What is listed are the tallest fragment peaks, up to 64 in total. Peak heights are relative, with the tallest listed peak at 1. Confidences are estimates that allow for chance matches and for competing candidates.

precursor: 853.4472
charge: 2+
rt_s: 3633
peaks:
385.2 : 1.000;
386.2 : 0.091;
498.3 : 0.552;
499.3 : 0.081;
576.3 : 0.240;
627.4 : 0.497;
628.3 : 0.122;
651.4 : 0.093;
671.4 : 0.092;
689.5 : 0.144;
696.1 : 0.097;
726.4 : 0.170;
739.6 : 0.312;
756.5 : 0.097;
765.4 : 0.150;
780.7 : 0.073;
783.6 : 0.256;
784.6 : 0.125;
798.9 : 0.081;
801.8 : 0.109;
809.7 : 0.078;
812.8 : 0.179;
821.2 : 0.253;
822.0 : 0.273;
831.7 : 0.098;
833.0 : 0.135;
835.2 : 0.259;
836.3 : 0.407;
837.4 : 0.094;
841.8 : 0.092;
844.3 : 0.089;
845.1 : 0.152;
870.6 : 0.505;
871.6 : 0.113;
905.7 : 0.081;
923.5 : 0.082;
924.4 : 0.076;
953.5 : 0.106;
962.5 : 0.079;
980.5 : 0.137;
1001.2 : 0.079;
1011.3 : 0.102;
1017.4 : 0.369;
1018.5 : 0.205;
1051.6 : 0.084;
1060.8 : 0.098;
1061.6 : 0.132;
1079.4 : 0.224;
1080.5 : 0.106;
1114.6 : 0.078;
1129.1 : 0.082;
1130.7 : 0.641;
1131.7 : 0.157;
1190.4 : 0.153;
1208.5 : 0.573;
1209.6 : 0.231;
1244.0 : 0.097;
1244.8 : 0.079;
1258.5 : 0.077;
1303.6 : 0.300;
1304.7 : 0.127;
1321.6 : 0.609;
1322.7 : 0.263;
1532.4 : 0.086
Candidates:
1) LDSM[Oxidation]ILM[Oxidation]SGVELPIR (99%)
Modifications: oxidation on M4 and oxidation on M7; Theoretical neutral mass: 1704.8790 Da; Explained intensity: 74%; Bonds covered: 10 of 14; Neutral mass: 1704.880 Da
Ions assigned:
| m/z | ion |
|---|---|
| 385.2 | y3 |
| 386.2 | y3 iso1 |
| 498.3 | y4 |
| 499.3 | y4 iso1 |
| 576.3 | b5 |
| 627.4 | y5 |
| 628.3 | y5 iso1 |
| 671.4 | b6-H2O |
| 689.5 | b6 |
| 696.1 | y12++ |
| 726.4 | y6 |
| 739.6 | y13++ |
| 765.4 | y7-H2O |
| 783.6 | y7 |
| 784.6 | y7 iso1 |
| 836.3 | b7 |
| 837.4 | b7 iso1 |
| 844.3 | p-H2O++ |
| 870.6 | y8 |
| 871.6 | y8 iso1 |
| 923.5 | b8 |
| 962.5 | b9-H2O |
| 980.5 | b9 |
| 1017.4 | y9 |
| 1018.5 | y9 iso1 |
| 1079.4 | b10 |
| 1080.5 | b10 iso1 |
| 1130.7 | y10 |
| 1131.7 | y10 iso1 |
| 1190.4 | b11-H2O |
| 1208.5 | b11 |
| 1209.6 | b11 iso1 |
| 1303.6 | b12-H2O |
| 1304.7 | b12-H2O iso1 |
| 1321.6 | b12 |
| 1322.7 | b12 iso1 |

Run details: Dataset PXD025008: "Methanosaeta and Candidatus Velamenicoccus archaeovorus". Differential ultracentrifugation (10 000 S and 100 S), protein extraction, SDS-PAGE with 10 slices per lane, in-gel trypsin digestion, C18 ZipTip cleanup, Easy-nLC II nano-HPLC with LTQ Orbitrap Velos MS/MS. Recorded for this sample: run type: fraction series; organism: Methanosaeta and Candidatus Velamenicoccus archaeovorus (enrichment culture); material: cells; medium: methanogenic medium with limonene as carbon source; fraction: gel slice 01. The proteins underwent trypsin digestion. The spectra come from LTQ Orbitrap Velos, and fragmentation was by CID. Fragments were measured at unit resolution, so match them within 0.5 m/z.